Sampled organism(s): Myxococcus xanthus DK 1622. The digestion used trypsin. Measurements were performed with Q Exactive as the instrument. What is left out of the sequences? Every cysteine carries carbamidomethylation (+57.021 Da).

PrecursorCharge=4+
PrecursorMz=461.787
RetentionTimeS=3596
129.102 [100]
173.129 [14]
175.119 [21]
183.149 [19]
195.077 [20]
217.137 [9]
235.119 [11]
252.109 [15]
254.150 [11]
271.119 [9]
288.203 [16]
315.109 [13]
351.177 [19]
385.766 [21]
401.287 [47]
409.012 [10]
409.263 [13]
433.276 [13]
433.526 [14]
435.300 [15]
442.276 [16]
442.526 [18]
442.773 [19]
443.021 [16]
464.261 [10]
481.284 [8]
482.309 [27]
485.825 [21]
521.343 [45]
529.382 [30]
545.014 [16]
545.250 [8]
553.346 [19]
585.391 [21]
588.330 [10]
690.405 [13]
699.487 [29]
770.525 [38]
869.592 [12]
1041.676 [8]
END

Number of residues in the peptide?
The peptide is 17 residues long.

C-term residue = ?
R (arginine).

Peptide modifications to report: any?
No modifications to list.

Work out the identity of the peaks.
mz,ion
175.119,y(1) +R
288.203,y(2) +L
401.287,y(3) +L
529.382,y(4) +K
699.487,y(6) +GL
770.525,y(7) +A
385.766,y(7)++
869.592,y(8) +V
435.300,y(8)++
485.825,y(9)++ +T
1041.676,y(10) +A
521.343,y(10)++
585.391,y(11)++ +K
545.014,y(15)+++
409.012,y(15)++++
433.276,y(16)++++ +P
195.077,b(2)-NH3
545.250,b(5)-NH3
235.119,PH internal
252.109,HN internal
351.177,HNV internal
464.261,HNVL internal
409.263,y(15)++++ isotope
433.526,y(16)++++ isotope

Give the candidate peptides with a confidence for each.
NPHNVLKATVAGLKLLR
Reliability: high, 99%